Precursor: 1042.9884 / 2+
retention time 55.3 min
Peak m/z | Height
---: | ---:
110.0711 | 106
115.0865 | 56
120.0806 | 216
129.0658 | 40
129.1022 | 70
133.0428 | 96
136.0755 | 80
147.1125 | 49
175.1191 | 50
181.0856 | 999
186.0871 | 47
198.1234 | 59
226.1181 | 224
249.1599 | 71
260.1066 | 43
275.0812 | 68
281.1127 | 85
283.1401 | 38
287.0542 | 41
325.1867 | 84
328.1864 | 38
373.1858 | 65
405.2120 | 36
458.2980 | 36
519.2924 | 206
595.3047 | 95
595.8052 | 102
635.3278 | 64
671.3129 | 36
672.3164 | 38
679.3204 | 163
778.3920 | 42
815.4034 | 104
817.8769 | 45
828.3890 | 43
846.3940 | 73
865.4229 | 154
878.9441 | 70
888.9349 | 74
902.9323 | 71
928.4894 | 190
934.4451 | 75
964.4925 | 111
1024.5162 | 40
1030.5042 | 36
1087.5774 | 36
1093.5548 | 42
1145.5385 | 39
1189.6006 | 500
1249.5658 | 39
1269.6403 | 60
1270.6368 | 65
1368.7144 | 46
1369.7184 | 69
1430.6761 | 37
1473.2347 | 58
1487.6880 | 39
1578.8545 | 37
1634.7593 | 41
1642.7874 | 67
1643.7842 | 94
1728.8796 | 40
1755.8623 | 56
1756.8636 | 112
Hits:
1) KKEEVAEESDGDLGFGLFD | 90%
Precursor error: +1.8 ppm
Cleavages seen: 7 of 18
Observed mass: 2083.962 Da
Order not shown by the fragments: K1-S9, G11-L13, F18-D19
Fragment assignments: 120.0806 [Imm-F], 281.1127 [y2], 817.8769 [b15++], 846.3940 [b16++], 865.4229 [y8-H2O], 902.9323 [b17++], 1030.5042 [b9], 1145.5385 [b10], 1430.6761 [b13], 1487.6880 [b14], 1634.7593 [b15]

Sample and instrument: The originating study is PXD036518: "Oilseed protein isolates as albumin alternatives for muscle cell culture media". Sample conditions: organism: Brassica napus; material: rapeseed protein isolate; extract: alkaline extraction, acid precipitation, soluble at pH 7.2, ultrafiltration 3 kDa. Proteins were proteolysed with trypsin. Measured on Orbitrap Exploris 480 (HCD).